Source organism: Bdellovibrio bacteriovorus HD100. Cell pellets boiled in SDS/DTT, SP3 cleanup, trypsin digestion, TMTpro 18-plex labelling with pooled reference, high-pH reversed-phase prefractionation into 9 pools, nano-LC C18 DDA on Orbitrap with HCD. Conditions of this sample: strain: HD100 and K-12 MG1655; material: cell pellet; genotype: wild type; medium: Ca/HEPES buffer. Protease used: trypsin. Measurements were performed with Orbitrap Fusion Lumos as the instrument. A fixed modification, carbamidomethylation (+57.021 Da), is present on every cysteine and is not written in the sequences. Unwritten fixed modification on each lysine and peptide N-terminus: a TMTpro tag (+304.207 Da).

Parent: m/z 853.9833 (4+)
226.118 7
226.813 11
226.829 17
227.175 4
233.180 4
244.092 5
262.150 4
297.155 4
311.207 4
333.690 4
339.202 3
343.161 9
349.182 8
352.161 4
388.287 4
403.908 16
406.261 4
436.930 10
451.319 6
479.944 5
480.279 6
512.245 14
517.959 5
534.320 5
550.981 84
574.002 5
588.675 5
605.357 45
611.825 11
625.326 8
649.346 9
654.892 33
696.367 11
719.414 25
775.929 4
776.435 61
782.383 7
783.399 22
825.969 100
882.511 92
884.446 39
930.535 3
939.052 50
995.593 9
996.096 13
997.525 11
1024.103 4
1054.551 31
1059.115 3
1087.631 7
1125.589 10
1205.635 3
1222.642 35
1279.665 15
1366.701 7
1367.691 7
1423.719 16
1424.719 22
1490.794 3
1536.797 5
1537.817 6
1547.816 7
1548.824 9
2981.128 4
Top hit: TQDQKVENVIIIGSGPAGLTSAIYSSR, 90%
Bonds covered: 24 of 26
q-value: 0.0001
From protein: Thioredoxin reductase (trxB, Q6MQT7)
Protein positions: 2-28
Protein's organism: Bdellovibrio bacteriovorus
Residues whose order the peaks leave open: Q4-K5, S26-R27
What each peak is:
m/z 226.118: internal-GPA
m/z 227.175: internal-II
m/z 244.092: internal-QD
m/z 262.150: y2
m/z 339.202: internal-PAGL
m/z 343.161: internal-VEN
m/z 349.182: y3
m/z 406.261: b1
m/z 512.245: y4
m/z 534.320: b2
m/z 605.357: b5^2
m/z 611.825: y12^2
m/z 625.326: y5
m/z 649.346: b3
m/z 654.892: b6^2
m/z 696.367: y6
m/z 719.414: b7^2
m/z 776.435: b8^2
m/z 783.399: y7
m/z 825.969: b9^2
m/z 882.511: b10^2
m/z 884.446: y8
m/z 930.535: b11-NH3^2
m/z 939.052: b11^2
m/z 995.593: b12^2
m/z 996.096: b12^2 isotope
m/z 997.525: y9
m/z 1024.103: b13^2
m/z 1054.551: y10
m/z 1059.115: b14-NH3^2
m/z 1125.589: y11
m/z 1222.642: y12
m/z 1279.665: y13
m/z 1366.701: y14
m/z 1423.719: y15
m/z 1424.719: y15 isotope
m/z 1536.797: y16